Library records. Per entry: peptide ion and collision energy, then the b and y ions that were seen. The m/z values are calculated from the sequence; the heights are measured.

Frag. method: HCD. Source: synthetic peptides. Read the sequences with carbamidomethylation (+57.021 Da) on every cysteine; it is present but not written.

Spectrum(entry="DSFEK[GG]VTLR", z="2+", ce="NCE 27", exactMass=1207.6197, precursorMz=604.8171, ms2=[(175.119, 230, "y1"), (203.066, 140, "b2"), (288.203, 220, "y2"), (350.135, 100, "b3"), (365.732, 50, "y5^2"), (389.251, 630, "y3"), (430.253, 140, "y6^2"), (479.177, 130, "b4"), (488.319, 770, "y4"), (503.788, 1000, "y7^2"), (547.304, 270, "y8^2"), (721.315, 160, "b5"), (730.457, 810, "y5"), (820.384, 150, "b6"), (859.500, 790, "y6"), (921.431, 60, "b7"), (1006.568, 230, "y7"), (1034.515, 60, "b8")])

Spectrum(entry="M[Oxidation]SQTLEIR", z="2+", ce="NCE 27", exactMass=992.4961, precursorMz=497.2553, ms2=[(175.119, 200, "y1"), (235.075, 380, "b2"), (265.668, 10, "y4^2"), (288.203, 510, "y2"), (363.133, 260, "b3"), (380.222, 30, "y6^2"), (417.246, 480, "y3"), (464.181, 90, "b4"), (530.330, 530, "y4"), (577.265, 20, "b5"), (631.377, 1000, "y5"), (706.308, 40, "b6"), (759.436, 770, "y6"), (819.392, 20, "b7"), (846.468, 480, "y7")])

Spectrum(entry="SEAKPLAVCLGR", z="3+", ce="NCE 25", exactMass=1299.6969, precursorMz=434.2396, ms2=[(173.116, 10, "y3^2"), (175.119, 30, "y1"), (217.082, 240, "b2"), (232.140, 160, "y2"), (253.131, 160, "y4^2"), (288.119, 30, "b3"), (302.665, 120, "y5^2"), (313.679, 20, "b6^2"), (345.224, 370, "y3"), (349.198, 80, "b7^2"), (398.732, 20, "b8^2"), (416.214, 20, "b4"), (443.252, 270, "y8^2"), (505.255, 1000, "y4"), (507.300, 60, "y9^2"), (542.818, 200, "y10^2"), (604.324, 260, "y5"), (607.340, 30, "y11^2"), (626.351, 80, "b6"), (675.361, 90, "y6"), (697.388, 530, "b7"), (788.445, 20, "y7"), (796.456, 110, "b8"), (885.497, 170, "y8"), (956.487, 10, "b9")])

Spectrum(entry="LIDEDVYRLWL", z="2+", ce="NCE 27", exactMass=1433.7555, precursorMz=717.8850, ms2=[(132.102, 30, "y1"), (227.175, 250, "b2"), (318.181, 120, "y2"), (342.202, 130, "b3"), (431.265, 20, "y3"), (471.245, 40, "b4"), (502.756, 80, "b8^2"), (559.298, 30, "b9^2"), (586.272, 50, "b5"), (587.366, 100, "y4"), (652.338, 60, "b10^2"), (685.340, 30, "b6"), (750.430, 260, "y5"), (848.404, 10, "b7"), (849.498, 140, "y6"), (964.525, 240, "y7"), (1004.505, 140, "b8"), (1093.568, 170, "y8"), (1117.589, 370, "b9"), (1208.595, 1000, "y9"), (1303.668, 40, "b10"), (1321.679, 80, "y10")])

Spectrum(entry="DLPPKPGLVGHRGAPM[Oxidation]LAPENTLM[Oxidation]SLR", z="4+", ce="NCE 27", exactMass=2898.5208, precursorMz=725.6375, ms2=[(175.119, 90, "y1"), (229.118, 110, "b2"), (318.181, 10, "y5^2"), (326.171, 20, "b3"), (375.235, 30, "y3"), (465.933, 30, "b14^3"), (498.284, 40, "b15^3"), (522.270, 50, "y4"), (538.774, 670, "y9^2"), (547.296, 720, "b16^3"), (574.292, 40, "y10^2"), (584.991, 390, "b17^3"), (608.670, 110, "b18^3"), (635.354, 50, "y5"), (698.396, 60, "b14^2"), (736.402, 40, "y6"), (820.440, 560, "b16^2"), (850.445, 130, "y7"), (876.983, 200, "b17^2"), (891.144, 90, "y25^3"), (912.501, 350, "b18^2"), (979.488, 60, "y8"), (1025.549, 10, "b20^2"), (1076.541, 1000, "y9"), (1147.578, 20, "y10")])

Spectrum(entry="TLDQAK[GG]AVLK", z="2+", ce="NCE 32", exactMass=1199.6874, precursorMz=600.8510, ms2=[(147.113, 200, "y1"), (215.139, 370, "b2"), (260.197, 170, "y2"), (330.166, 120, "b3"), (359.265, 60, "y3"), (372.242, 20, "y6^2"), (430.302, 190, "y4"), (436.272, 20, "y7^2"), (458.225, 30, "b4"), (493.785, 80, "y8^2"), (529.262, 30, "b5"), (550.327, 50, "y9^2"), (672.440, 280, "y5"), (743.477, 410, "y6"), (842.437, 20, "b7"), (871.536, 220, "y7"), (941.505, 40, "b8"), (986.563, 1000, "y8"), (1054.589, 20, "b9"), (1099.647, 30, "y9")])

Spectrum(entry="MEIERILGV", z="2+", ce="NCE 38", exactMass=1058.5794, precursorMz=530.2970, ms2=[(118.086, 110, "y1"), (175.108, 180, "y2"), (261.090, 430, "b2"), (288.192, 30, "y3"), (330.163, 60, "b5^2"), (374.174, 30, "b3"), (503.217, 10, "b4"), (557.377, 200, "y5"), (659.318, 330, "b5"), (686.420, 420, "y6"), (772.402, 100, "b6"), (799.504, 1000, "y7"), (885.486, 50, "b7"), (928.546, 450, "y8"), (942.508, 40, "b8")])

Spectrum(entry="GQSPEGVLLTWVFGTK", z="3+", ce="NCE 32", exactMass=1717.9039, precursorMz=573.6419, ms2=[(147.113, 92, "y1"), (186.087, 1000, "b2"), (273.119, 338, "b3"), (305.182, 77, "y3"), (369.203, 31, "y6^2"), (419.727, 31, "y7^2"), (499.215, 15, "b5"), (551.319, 154, "y5"), (556.236, 108, "b6"), (655.305, 354, "b7"), (723.903, 15, "y13^2"), (737.398, 169, "y6"), (768.389, 308, "b8"), (838.446, 215, "y7"), (881.473, 62, "b9"), (951.530, 77, "y8"), (982.520, 46, "b10"), (1064.614, 77, "y9")])

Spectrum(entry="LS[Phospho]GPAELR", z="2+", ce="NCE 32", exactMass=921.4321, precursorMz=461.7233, ms2=[(175.119, 460, "y1"), (281.090, 90, "b2"), (288.203, 710, "y2"), (293.171, 1000, "y5^2"), (321.682, 30, "y6^2"), (417.246, 340, "y3"), (488.283, 480, "y4"), (585.336, 570, "y5"), (642.357, 660, "y6"), (809.355, 170, "y7")])

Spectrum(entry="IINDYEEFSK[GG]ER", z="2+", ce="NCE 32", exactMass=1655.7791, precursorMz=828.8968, ms2=[(175.119, 180, "y1"), (227.175, 370, "b2"), (304.162, 130, "y2"), (341.218, 90, "b3"), (456.245, 160, "b4"), (546.299, 170, "y3"), (601.278, 30, "y8^2"), (619.309, 20, "b5"), (633.331, 510, "y4"), (658.791, 40, "y9^2"), (715.813, 40, "y10^2"), (772.355, 20, "y11^2"), (780.400, 680, "y5"), (877.394, 10, "b7"), (909.442, 830, "y6"), (1038.485, 1000, "y7"), (1201.548, 690, "y8"), (1316.575, 490, "y9"), (1430.618, 1000, "y10"), (1543.702, 60, "y11")])

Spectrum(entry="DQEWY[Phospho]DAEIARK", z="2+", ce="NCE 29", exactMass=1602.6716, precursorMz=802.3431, ms2=[(147.113, 100, "y1"), (244.093, 1000, "b2"), (303.214, 130, "y2"), (373.135, 880, "b3"), (374.251, 410, "y3"), (487.335, 440, "y4"), (616.279, 480, "y9^2"), (616.378, 260, "y5"), (680.800, 320, "y10^2"), (687.415, 510, "y6"), (729.290, 20, "b11^2"), (744.830, 160, "y11^2"), (917.271, 40, "b6"), (988.308, 70, "b7"), (1045.471, 850, "y8"), (1117.351, 30, "b8"), (1231.551, 670, "y9"), (1360.593, 190, "y10"), (1457.573, 20, "b11")])

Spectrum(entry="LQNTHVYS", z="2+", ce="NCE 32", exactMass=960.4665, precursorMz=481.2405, ms2=[(106.050, 322, "y1"), (242.150, 1000, "b2"), (269.113, 831, "y2"), (297.653, 475, "b5^2"), (347.188, 169, "b6^2"), (356.193, 85, "b3"), (505.241, 458, "y4"), (594.299, 983, "b5"), (606.288, 203, "y5"), (693.368, 712, "b6"), (720.331, 796, "y6"), (848.390, 407, "y7")])

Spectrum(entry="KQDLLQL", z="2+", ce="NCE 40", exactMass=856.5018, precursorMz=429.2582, ms2=[(132.102, 860, "y1"), (257.161, 270, "b2"), (260.160, 50, "y2"), (372.188, 550, "b3"), (485.272, 1000, "b4"), (598.356, 320, "b5"), (726.414, 40, "b6")])